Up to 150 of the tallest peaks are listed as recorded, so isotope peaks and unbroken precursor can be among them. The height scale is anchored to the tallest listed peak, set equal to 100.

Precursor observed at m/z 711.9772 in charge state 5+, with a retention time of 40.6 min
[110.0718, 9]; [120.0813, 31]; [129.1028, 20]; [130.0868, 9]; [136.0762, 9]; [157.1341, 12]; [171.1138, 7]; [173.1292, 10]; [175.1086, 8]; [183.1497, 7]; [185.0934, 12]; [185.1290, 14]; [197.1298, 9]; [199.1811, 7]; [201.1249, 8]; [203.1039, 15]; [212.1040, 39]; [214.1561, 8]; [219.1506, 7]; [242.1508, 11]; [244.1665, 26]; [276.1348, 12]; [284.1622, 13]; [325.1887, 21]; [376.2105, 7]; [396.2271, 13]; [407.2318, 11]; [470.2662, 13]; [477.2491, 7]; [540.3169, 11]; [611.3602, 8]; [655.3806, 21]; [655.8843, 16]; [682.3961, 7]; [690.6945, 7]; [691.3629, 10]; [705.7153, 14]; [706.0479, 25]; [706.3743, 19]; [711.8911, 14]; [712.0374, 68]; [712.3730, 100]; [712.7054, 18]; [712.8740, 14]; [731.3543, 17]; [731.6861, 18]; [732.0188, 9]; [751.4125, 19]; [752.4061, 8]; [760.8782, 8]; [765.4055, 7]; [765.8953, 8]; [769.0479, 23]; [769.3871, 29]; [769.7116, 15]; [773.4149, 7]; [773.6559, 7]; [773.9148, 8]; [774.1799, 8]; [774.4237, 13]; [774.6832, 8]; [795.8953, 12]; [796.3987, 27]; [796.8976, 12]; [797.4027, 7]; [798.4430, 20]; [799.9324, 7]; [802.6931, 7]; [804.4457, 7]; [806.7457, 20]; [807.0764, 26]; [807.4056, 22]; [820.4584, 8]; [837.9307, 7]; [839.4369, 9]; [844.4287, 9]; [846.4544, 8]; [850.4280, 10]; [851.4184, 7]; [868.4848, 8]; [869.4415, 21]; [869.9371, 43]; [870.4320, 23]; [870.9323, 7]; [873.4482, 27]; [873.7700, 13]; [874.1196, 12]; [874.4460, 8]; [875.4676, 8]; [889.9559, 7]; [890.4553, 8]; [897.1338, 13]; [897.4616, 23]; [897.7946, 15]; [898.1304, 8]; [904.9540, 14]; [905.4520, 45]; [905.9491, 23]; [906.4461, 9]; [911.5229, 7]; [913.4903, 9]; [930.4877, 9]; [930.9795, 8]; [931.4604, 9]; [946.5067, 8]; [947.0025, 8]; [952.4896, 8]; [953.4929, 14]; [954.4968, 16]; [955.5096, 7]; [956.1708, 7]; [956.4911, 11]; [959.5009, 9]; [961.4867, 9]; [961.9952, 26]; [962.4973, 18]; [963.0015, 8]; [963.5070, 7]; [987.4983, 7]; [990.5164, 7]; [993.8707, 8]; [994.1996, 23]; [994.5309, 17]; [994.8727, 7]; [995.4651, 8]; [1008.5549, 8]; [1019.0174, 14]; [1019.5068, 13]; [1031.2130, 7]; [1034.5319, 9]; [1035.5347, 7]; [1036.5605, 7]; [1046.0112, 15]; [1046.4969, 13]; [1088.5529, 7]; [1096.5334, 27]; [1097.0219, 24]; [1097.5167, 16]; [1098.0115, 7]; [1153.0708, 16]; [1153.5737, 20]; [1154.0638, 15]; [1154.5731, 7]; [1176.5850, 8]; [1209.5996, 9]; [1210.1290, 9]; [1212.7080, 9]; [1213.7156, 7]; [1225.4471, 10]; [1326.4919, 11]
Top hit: TTVFQLEIEEEGKKSTHPVLIWDALFHPYK (90%)
Calculated monoisotopic mass: 3554.8450 Da; Mass error: +1.3 ppm; Intensity explained: 16%; Bonds covered: 13 of 29; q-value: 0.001; Residues whose order the peaks leave open: V3-F4, E7-T16, V19-I21, F26-H27, P28-K30
Matched peaks: 120.08 -> F immonium | 994.20 -> y25³⁺ 13C | 129.10 -> y1-H2O | 751.41 -> y12²⁺ | 994.53 -> y25³⁺ 13C2 | 203.10 -> b2 | 953.49 -> y16-H2O²⁺ | 1019.02 -> b18-H2O²⁺ | 1019.51 -> b18-NH3²⁺ | 284.16 -> b3-H2O | 185.09 -> b2-H2O | 407.23 -> y3 | 691.36 -> y5 | 130.09 -> y1-NH3 | 136.08 -> Y immonium | 110.07 -> H immonium | 175.11 -> a2 | 875.47 -> y7 | 868.48 -> y14²⁺ | 993.87 -> y25³⁺ | 1176.59 -> y9 | 990.52 -> y8 | 1036.56 -> y26³⁺ | 799.93 -> y13²⁺ | 956.17 -> y24³⁺ | 804.45 -> y6 | 994.87 -> y25³⁺ 13C3

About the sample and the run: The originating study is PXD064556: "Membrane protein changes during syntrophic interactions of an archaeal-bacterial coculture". The study covers Nitratidesulfovibrio vulgaris str. Hildenborough and Methanococcus maripaludis S2. The sample: material: whole cells; medium: CCMA medium, anaerobic, 37 °C; time: stationary phase. Protease for the digest: trypsin. Note that the data were acquired on Orbitrap Exploris 480 with HCD fragmentation.